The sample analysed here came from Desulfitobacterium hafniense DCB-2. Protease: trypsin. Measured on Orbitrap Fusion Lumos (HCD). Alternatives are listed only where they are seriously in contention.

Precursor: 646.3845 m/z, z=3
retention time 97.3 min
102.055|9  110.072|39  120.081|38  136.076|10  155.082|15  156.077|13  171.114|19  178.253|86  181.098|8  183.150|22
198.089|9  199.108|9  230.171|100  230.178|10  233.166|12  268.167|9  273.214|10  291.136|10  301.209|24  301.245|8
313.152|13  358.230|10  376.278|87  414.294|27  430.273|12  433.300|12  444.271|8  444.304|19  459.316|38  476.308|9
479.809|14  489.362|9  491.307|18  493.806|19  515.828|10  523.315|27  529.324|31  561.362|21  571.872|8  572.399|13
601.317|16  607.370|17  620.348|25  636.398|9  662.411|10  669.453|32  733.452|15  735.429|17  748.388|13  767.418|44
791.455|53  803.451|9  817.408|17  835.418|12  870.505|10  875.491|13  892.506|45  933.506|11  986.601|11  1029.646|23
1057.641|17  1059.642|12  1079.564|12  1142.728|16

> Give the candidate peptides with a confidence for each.
(+229.16)-VRPFGTVAIFEDK(+229.16)
Estimated probability: 99%

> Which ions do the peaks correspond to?
230.17 tag ion, 376.28 y1, 767.42 y4, 120.08 Imm-F, 529.32 b8^2, 620.35 y3, 1029.65 a8, 493.81 b7^2, 491.31 y2, 1057.64 b8, 986.60 b7, 870.51 b6-NH3, 102.06 Imm-E, 444.27 b6^2, 301.25 a1